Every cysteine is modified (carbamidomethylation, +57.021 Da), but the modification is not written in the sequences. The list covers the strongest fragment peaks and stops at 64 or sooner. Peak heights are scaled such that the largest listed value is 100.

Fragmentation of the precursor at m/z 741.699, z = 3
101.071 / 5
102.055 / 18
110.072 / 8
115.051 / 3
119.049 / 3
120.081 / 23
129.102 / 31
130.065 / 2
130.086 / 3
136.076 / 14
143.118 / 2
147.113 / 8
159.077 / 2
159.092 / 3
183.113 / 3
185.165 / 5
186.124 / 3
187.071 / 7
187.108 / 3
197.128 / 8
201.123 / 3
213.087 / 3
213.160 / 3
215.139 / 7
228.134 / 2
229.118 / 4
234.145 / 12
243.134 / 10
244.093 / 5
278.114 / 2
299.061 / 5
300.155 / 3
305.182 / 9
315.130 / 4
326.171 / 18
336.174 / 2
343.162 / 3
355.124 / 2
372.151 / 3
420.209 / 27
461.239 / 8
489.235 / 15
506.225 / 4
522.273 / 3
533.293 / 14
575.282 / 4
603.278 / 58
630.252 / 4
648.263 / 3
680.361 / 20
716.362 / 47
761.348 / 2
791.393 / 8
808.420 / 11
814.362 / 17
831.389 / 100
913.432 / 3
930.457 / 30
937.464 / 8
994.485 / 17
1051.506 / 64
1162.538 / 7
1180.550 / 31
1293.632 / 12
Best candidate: [Delta:H(2)C(2)]-LGEYNIDVLEGGEQFIDASK
Match confidence: 90%
Other possibilities: -
Theoretical neutral mass: 2222.0743 Da | Protein match: Anionic trypsin (Q29463) | Protein positions: 73-92 | Protein's organism: Bos taurus | Precursor neutral mass: 2222.075 Da
Explained peaks: 101.071 -> imm(Q); 102.055 -> imm(E); 115.051 -> GG internal; 120.081 -> imm(F); 129.102 -> y1-H2O+; 130.086 -> y1-NH3+; 136.076 -> imm(Y); 147.113 -> y1+; 159.077 -> AS internal; 185.165 -> VL-CO internal; 187.071 -> GE internal; 197.128 -> b2+; 201.123 -> ID-CO internal; 213.160 -> VL internal; 215.139 -> LE-CO internal; 228.134 -> NI internal; 229.118 -> ID internal; 234.145 -> y2+; 243.134 -> LE internal; 244.093 -> EGG internal; 278.114 -> YN internal; 300.155 -> LEG internal; 305.182 -> y3+; 315.130 -> GEQ internal; 326.171 -> b3+; 343.162 -> NID internal; 372.151 -> GGEQ internal; 420.209 -> y4+; 461.239 -> a4+; 489.235 -> b4+; 506.225 -> YNID internal; 533.293 -> y5+; 575.282 -> a5+; 603.278 -> b5+; 680.361 -> y6+; 716.362 -> b6+; 791.393 -> y7-NH3+; 808.420 -> y7+; 814.362 -> b7-NH3+; 831.389 -> b7+; 913.432 -> b8-NH3+; 930.457 -> b8+; 937.464 -> y8+; 994.485 -> y9+; 1051.506 -> y10+; 1162.538 -> y11-H2O+; 1180.550 -> y11+; 1293.632 -> y12+

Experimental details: Sample: Homo sapiens. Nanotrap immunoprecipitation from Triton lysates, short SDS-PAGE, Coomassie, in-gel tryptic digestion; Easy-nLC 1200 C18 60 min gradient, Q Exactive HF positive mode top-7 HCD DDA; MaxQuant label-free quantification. The sample: strain: HEK293; material: cell lysate pull-down (bound fraction); extract: nanotrap immunoprecipitation. The proteins were cleaved with trypsin. Mass spectrometer: Q Exactive HF. Charge deconvolution was applied to those fragments whose charge was readable.